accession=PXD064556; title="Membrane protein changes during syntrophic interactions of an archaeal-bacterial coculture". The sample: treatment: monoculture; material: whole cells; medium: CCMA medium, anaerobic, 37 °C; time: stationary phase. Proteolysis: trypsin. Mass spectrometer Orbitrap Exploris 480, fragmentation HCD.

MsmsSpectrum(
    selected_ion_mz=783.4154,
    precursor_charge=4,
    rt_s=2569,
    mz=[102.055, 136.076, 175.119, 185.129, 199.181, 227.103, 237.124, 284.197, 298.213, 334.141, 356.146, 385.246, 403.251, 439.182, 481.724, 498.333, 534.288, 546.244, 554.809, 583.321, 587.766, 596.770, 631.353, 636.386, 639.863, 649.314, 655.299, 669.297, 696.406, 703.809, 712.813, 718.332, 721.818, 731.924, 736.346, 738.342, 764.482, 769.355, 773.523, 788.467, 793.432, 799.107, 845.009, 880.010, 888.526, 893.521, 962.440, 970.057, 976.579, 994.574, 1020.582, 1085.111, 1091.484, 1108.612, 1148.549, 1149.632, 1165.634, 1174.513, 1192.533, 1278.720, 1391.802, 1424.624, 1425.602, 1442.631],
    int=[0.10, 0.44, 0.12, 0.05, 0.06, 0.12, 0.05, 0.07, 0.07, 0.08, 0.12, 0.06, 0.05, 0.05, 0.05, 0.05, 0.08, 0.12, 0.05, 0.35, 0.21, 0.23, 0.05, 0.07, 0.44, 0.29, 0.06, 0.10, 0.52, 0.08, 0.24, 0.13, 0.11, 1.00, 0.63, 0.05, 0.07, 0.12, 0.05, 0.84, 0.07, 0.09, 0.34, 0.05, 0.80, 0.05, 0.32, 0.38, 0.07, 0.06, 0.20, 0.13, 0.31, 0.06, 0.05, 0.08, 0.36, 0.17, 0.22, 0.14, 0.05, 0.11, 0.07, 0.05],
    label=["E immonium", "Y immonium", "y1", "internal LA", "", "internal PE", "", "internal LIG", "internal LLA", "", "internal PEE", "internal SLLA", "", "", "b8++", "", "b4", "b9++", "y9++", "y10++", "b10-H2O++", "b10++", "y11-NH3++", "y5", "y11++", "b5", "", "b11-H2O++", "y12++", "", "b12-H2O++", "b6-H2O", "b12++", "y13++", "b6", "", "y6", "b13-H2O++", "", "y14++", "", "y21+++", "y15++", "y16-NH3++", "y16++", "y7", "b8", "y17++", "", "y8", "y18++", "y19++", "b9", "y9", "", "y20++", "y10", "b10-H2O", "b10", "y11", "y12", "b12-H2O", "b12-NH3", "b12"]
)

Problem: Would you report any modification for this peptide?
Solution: The answer is no.

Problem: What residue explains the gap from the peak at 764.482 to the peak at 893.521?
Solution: It works out to 129.039, which fits glutamate (E) (residue mass 129.043).

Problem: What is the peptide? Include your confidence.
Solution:
1) RVFMDSPEETYSLLALIGNTEKYAVKR, 99%

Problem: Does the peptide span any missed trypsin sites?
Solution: 3, after R1, K22 and K26.

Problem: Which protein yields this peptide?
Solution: Fructose-1,6-bisphosphate aldolase/phosphatase (fbp, Q6M0F4, Methanococcus maripaludis), residues 178 to 204.

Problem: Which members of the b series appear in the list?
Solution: b4, b5, b6, b8, b9, b10 and b12.

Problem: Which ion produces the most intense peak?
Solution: m/z: 731.924 | Ion: y13++ | Description: the last 13 residues (ALIGNTEKYAVKR), charge 2+